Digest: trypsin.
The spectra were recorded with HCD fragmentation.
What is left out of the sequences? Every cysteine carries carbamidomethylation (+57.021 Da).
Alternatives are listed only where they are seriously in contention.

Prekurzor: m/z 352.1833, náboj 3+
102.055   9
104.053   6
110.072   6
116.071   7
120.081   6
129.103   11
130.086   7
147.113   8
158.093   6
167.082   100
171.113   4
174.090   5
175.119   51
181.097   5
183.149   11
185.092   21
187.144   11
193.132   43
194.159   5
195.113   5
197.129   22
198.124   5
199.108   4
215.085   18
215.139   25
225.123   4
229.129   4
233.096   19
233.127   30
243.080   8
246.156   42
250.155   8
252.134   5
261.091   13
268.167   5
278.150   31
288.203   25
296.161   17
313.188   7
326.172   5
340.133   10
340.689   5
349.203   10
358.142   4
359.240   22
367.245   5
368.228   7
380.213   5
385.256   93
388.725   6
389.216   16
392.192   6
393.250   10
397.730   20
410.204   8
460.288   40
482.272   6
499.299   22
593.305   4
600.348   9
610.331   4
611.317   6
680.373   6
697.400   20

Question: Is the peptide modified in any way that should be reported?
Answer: Nope.

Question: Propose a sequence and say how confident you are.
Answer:
1) EMPPTNPIR - 0.99

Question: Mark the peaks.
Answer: 175.119 y1, 288.203 y2, 385.256 y3, 193.132 y3^2, 499.299 y4, 250.155 y4^2, 600.348 y5, 697.400 y6, 349.203 y6^2, 397.730 y7^2, 261.091 b2, 358.142 b3, 158.093 y1-NH3, 367.245 y3-H2O, 368.228 y3-NH3, 482.272 y4-NH3, 680.373 y6-NH3, 340.689 y6-NH3^2, 388.725 y7-H2O^2, 389.216 y7-NH3^2, 243.080 b2-H2O, 340.133 b3-H2O, 102.055 a1, 233.096 a2, 171.113 internal-PT-CO, 181.097 internal-PT-H2O, 195.113 internal-PP, 199.108 internal-PT, 278.150 internal-PPT-H2O, 296.161 internal-PPT, 410.204 internal-PPTN, 104.053 imm M

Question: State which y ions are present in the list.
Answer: y1, y2, y3, y4, y5, y6 and y7.

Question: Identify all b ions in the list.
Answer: b2 and b3.

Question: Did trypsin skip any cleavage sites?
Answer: The peptide contains none.

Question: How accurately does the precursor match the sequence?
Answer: The computed m/z is 352.1832; the error is therefore +0.3 ppm.